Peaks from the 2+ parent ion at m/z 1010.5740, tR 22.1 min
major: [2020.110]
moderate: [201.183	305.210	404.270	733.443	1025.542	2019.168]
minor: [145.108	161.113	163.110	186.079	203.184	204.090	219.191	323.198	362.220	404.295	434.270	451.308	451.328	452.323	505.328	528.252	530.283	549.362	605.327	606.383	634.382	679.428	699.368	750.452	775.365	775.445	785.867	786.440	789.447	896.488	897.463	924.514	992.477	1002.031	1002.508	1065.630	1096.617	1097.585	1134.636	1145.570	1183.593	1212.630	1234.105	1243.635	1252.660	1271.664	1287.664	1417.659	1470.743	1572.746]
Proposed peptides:
#1 [+304.2054]-VTEVYEASSAEVK[+304.2054] (99%)
PTMs: an iTRAQ 8-plex tag on the N-terminus and an iTRAQ 8-plex tag on K13
Chemical formula: C75[13C]14H146N20[15N]2O30
Precursor mass error: +17.3 ppm
Intensity explained: 52%
Backbone bonds with an ion: 10 of 12
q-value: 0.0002
From protein: Plasma membrane-associated cation-binding protein (Ahy_B04g070361, A0A444ZGE9)
Residues: 55-67
Neutral mass: 2019.133 Da
Order not fixed by the main ion series: V1-T2, V12-K13
Fragment assignments: [(2020.110, "precursor"), (733.443, "b4"), (305.210, "whole tag"), (1025.542, "b6"), (1287.664, "y9"), (1470.743, "b11"), (634.382, "b3"), (896.488, "b5"), (1002.031, "precursor-NH3 2+"), (924.514, "y6"), (679.428, "y3"), (750.452, "y4"), (1183.593, "b8"), (1252.660, "b9-H2O"), (505.328, "b2"), (606.383, "a3")]

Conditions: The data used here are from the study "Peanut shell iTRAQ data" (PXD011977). Source organism: Arachis hypogaea. Sample details: run type: fraction series; material: shell; extract: high-pH reversed-phase peptide fraction; itraq channels: mixed treatment conditions. Proteolytic enzyme: trypsin. Instrument used: TripleTOF 5600.